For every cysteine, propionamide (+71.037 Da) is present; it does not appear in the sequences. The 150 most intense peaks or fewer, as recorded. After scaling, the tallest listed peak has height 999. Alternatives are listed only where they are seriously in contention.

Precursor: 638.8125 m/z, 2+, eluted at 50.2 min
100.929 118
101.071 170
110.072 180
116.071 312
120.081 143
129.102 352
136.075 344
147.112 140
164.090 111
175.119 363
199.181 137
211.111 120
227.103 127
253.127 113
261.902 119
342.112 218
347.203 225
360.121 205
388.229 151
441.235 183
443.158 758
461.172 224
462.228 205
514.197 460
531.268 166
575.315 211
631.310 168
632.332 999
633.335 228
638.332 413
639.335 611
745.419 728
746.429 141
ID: (pyro)-QTM(ox)TALGIDTAR
Match confidence: firm, 99%
PTMs: cyclisation to pyroglutamate on the N-terminus and oxidation on M3
Molecular formula: C52H89N15O20S
Explained intensity: 56%
Bonds covered: 8 of 11
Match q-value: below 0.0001
Protein: Integrin alpha-1 (ITGA1, F1MMN6)
Residues: 247-258
Protein's organism: Bos taurus
Measured neutral mass: 1275.610 Da
Residues whose order the peaks leave open: Q1-M3, T10-A11
Fragment annotation:
632.33  y6
443.16  b4-H2O
745.42  y7
514.20  b5-H2O
175.12  y1
633.34  y6 iso1
347.20  y3
461.17  b4
342.11  b3-H2O
575.32  y5
462.23  y4
360.12  b3
101.07  immonium Q
746.43  y7 iso1

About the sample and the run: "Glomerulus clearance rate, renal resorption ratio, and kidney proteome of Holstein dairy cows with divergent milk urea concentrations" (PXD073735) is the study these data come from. The analysed material came from Bos taurus. Recorded for this sample: strain: German Holstein; material: kidney cortex and medulla; medium: total mixed ration, 15% crude protein. The enzyme used for digestion was trypsin. Tandem mass spectra were obtained on Q Exactive HF.